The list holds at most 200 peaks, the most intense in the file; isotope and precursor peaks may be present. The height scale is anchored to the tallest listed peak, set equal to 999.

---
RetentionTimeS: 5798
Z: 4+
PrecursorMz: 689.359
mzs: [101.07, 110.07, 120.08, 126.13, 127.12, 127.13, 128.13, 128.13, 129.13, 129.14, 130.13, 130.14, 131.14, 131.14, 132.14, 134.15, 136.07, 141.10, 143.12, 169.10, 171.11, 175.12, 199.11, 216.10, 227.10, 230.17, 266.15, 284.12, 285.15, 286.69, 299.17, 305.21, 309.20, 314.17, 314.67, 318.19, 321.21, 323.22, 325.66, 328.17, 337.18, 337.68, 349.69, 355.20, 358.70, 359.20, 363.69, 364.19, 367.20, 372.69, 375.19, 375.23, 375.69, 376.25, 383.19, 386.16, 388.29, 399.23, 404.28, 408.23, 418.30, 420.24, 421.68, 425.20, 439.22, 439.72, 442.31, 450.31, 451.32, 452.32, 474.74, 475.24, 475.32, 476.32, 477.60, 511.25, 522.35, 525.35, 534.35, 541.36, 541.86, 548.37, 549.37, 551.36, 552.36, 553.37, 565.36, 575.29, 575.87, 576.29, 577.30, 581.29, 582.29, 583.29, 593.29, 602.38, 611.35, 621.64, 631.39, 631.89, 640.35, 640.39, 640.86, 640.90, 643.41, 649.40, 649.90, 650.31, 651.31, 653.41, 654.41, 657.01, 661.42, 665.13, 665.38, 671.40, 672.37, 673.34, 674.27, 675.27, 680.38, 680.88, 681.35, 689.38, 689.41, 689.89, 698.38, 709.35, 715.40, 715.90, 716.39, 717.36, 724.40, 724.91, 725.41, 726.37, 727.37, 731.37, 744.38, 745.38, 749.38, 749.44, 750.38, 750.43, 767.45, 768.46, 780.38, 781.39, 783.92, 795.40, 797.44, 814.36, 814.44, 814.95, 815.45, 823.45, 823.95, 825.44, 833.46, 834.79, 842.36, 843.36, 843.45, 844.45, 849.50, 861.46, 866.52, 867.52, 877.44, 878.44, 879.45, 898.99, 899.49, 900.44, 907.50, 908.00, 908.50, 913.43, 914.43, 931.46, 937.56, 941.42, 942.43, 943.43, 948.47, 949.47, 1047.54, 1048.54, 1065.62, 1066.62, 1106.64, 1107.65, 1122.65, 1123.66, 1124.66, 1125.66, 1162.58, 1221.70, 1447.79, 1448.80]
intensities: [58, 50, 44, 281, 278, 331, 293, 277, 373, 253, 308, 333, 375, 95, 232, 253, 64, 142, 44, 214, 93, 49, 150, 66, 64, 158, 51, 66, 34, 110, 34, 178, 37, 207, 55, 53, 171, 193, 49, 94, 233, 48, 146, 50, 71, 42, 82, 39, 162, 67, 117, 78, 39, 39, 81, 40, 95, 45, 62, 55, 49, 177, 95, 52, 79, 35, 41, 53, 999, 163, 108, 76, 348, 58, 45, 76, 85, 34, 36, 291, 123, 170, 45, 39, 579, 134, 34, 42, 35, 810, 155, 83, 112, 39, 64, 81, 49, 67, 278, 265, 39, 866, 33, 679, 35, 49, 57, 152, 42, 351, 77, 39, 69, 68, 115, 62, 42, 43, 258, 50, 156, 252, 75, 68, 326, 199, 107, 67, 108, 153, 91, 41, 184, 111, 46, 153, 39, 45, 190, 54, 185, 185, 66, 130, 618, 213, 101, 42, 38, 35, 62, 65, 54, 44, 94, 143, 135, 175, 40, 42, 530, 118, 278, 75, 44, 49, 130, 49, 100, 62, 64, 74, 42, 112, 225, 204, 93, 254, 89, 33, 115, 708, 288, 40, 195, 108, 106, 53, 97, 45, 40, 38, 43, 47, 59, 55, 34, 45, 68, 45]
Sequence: [+304.2071]-N[+0.9840]S[+79.9663]SPAVPAPTPEGVQAVNTTK[+304.2071]
How sure: 0.90
Other contenders: none close
PTMs: a TMTpro tag on the N-terminus, deamidation on N1, phosphorylation on S2 and a TMTpro tag on K21 | Share of listed intensity explained: 58% | Backbone bonds with an ion: 14 of 20 | Neutral mass: 2753.407 Da | Order taken from the database: S2-S3, P4-A5, P7-A8, P9-T10, P11-E12, G13-V14
Matched peaks: 451.32: y1, 552.36: y2, 653.41: y3, 767.45: y4, 866.52: y5, 937.56: y6, 1065.62: y7, 1221.70: y9, 1447.79: y11, 724.40: y11++, 823.45: y13++, 907.50: y15++, 420.24: b1, 674.27: b3, 842.36: b5, 941.42: b6, 534.35: y2-H2O, 749.44: y4-H2O, 750.43: y4-NH3, 375.23: y4-H2O++, 849.50: y5-NH3, 715.40: y11-H2O++, 715.90: y11-NH3++, 814.44: y13-H2O++, 898.99: y15-NH3++, 576.29: b3-H3PO4, 673.34: b4-H3PO4, 744.38: b5-H3PO4, 843.45: b6-H3PO4, 814.36: a5, 913.43: a6, 141.10: int PA-CO, 143.12: int AV-CO, 169.10: int PA, 171.11: int AV, 199.11: int PT, 216.10: int NT, 227.10: int PE, 266.15: int PAP, 284.12: int PEG, 285.15: int GVQ, 299.17: int VQA, 355.20: int SPAV, 367.20: int PAPT, 383.19: int PEGV, 425.20: int PTPE, 511.25: int PEGVQ, 581.29: int PTPEGV, 582.29: int PEGVQA, 593.29: int PAPTPE, 101.07: Q immonium, 305.21: intact tag, 126.13: reporter ion, 127.12: reporter ion, 127.13: reporter ion, 128.13: reporter ion, 128.13: reporter ion, 129.13: reporter ion, 129.14: reporter ion, 130.13: reporter ion, 130.14: reporter ion, 131.14: reporter ion, 131.14: reporter ion, 132.14: reporter ion, 134.15: reporter ion, 452.32: y1 isotope, 553.37: y2 isotope, 577.30: b3-H3PO4 isotope, 583.29: int PEGVQA isotope, 654.41: y3 isotope, 675.27: b3 isotope, 716.39: y11-NH3++ isotope, 724.91: y11++ isotope, 725.41: y11++ 2nd isotope, 745.38: b5-H3PO4 isotope, 768.46: y4 isotope, 814.95: y13-H2O++ isotope, 823.95: y13++ isotope, 843.36: b5 isotope, 844.45: b6-H3PO4 isotope, 867.52: y5 isotope, 899.49: y15-NH3++ isotope, 908.00: y15++ isotope, 908.50: y15++ 2nd isotope, 914.43: a6 isotope, 942.43: b6 isotope, 943.43: b6 2nd isotope, 1066.62: y7 isotope, 1448.80: y11 isotope

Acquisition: Sample details: fraction: 7. Protein digestion was performed with trypsin. Precursor fragmentation: HCD.